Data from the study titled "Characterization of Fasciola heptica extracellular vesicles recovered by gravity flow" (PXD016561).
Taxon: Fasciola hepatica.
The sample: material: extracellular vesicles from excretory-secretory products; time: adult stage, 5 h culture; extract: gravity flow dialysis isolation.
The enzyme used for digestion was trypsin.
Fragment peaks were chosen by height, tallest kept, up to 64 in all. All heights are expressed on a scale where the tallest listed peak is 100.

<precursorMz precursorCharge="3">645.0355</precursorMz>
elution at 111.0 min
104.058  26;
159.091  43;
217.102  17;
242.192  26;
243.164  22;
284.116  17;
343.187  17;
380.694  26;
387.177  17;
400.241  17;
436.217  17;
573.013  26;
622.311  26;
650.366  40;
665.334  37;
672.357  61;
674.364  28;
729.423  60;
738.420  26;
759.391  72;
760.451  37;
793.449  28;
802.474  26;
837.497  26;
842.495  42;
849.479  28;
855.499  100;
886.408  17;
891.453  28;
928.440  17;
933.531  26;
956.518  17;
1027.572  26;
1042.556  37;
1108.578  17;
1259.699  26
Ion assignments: 665.334 = y5 | 793.449 = y6 | 738.420 = y13^2 | 802.474 = y14^2 | 729.423 = b7 | 842.495 = b8 | 1027.572 = b10 | 849.479 = b15-H2O^2 | 159.091 = W immonium
First choice: SELKGTLINAIKWNFAK
How sure: 0.90
Molecular formula: C90H145N23O24; Calculated mass: 1932.0833 Da; Precursor error: +0.7 ppm; Explained intensity: 28%; Bonds covered: 7 of 16; Source protein: Glutathione peroxidase (D915_006815, A0A4E0RWQ5); Neutral mass: 1932.085 Da; Order not fixed by the main ion series: S1-L3, G5-L7, N9-A10, W13-K17